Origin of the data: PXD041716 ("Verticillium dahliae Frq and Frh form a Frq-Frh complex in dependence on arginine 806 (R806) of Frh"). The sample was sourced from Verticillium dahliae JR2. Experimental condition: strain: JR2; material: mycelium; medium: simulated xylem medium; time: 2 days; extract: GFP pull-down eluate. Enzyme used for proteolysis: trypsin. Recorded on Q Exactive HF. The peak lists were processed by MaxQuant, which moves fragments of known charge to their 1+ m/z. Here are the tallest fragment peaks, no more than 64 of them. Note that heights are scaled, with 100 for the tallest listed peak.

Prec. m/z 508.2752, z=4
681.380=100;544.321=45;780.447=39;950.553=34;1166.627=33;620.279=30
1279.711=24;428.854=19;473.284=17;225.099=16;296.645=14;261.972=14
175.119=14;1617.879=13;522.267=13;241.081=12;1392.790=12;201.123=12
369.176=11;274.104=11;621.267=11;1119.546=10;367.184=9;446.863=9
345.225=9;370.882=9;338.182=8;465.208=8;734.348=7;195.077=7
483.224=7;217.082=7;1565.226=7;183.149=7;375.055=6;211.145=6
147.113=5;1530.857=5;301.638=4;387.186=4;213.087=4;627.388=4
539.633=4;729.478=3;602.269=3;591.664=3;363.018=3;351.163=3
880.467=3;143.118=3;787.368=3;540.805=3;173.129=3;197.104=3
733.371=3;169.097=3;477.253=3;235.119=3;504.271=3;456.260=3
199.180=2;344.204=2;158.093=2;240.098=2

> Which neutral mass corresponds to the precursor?
Applying (m/z − 1.00728) × 4 yields 2029.072 Da.

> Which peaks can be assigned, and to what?
y1: 175.119
y3: 345.225
y4: 473.284
y5: 544.321
y6: 681.380
y7: 780.447
y9: 950.553
y11: 1166.627
y12: 1279.711
y13: 1392.790
y15+++: 539.633
y17+++: 591.664
y1-NH3: 158.093
y4-NH3: 456.260
b2-H2O: 240.098
b2-NH3: 241.081
b5-H2O: 483.224
b6-H2O: 620.279
b6-NH3: 621.267
b7-NH3: 734.348
b7-H2O++: 367.184
b11-H2O: 1119.546
internal LS-CO: 173.129
internal SH-CO: 197.104
internal LS: 201.123
internal SE: 217.082
internal SH: 225.099
internal SEG: 274.104
internal SHL: 338.182
internal LSEG: 387.186

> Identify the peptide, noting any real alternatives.
QEGVSHLLSEGLVHAQGLR (0.99)